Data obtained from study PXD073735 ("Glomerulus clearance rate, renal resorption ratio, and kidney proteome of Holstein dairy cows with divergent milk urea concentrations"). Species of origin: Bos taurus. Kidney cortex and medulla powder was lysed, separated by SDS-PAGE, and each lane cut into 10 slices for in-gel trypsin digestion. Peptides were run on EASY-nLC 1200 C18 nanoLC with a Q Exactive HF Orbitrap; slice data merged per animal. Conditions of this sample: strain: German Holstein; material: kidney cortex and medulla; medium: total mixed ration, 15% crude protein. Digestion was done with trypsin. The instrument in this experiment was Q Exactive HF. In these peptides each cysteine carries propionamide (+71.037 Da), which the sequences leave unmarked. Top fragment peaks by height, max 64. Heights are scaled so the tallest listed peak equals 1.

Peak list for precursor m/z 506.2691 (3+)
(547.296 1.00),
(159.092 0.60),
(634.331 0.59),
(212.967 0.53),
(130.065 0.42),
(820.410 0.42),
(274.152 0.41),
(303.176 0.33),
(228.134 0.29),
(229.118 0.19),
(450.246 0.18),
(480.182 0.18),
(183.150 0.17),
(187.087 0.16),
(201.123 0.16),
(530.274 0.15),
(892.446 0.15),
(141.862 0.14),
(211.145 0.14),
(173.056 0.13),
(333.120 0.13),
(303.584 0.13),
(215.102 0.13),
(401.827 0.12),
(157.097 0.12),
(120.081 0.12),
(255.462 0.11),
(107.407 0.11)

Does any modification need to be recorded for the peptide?
No, none to report.

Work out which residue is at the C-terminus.
Residue: arginine (R).

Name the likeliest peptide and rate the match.
VDIVQAAWSPFQR
Match confidence: 0.99

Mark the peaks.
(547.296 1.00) y4,
(159.092 0.60) imm(W),
(634.331 0.59) y5,
(212.967 0.53) ?,
(130.065 0.42) ?,
(820.410 0.42) y6,
(274.152 0.41) y4^2,
(303.176 0.33) y2,
(228.134 0.29) int VQ,
(229.118 0.19) int DI,
(450.246 0.18) y3,
(480.182 0.18) ?,
(183.150 0.17) ?,
(187.087 0.16) ?,
(201.123 0.16) int DI-CO,
(530.274 0.15) y4-NH3,
(892.446 0.15) ?,
(141.862 0.14) ?,
(211.145 0.14) ?,
(173.056 0.13) ?,
(333.120 0.13) ?,
(303.584 0.13) ?,
(215.102 0.13) b2,
(401.827 0.12) ?,
(157.097 0.12) ?,
(120.081 0.12) imm(F),
(255.462 0.11) ?,
(107.407 0.11) ?

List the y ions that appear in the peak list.
y2, y3, y4, y5 and y6.

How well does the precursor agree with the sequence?
Calculated m/z: 506.2684; error: +1.4 ppm.

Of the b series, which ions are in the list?
b2.